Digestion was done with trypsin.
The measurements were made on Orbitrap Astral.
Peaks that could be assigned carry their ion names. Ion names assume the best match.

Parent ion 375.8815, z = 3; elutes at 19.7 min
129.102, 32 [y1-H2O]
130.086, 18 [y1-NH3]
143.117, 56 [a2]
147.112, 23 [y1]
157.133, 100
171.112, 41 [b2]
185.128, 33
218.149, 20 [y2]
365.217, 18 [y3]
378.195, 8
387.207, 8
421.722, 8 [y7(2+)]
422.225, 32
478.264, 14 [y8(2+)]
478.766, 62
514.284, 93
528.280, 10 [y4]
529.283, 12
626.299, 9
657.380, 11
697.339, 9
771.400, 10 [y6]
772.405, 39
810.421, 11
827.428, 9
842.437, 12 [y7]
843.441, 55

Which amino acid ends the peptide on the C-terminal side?
K (lysine).

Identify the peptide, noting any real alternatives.
VALADKYFAK
Confidence: 99%
Next best: none found

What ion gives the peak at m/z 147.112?
Ion y1 is the peak at m/z 147.112: the last residue (K), charge 1+.

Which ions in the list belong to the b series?
b2.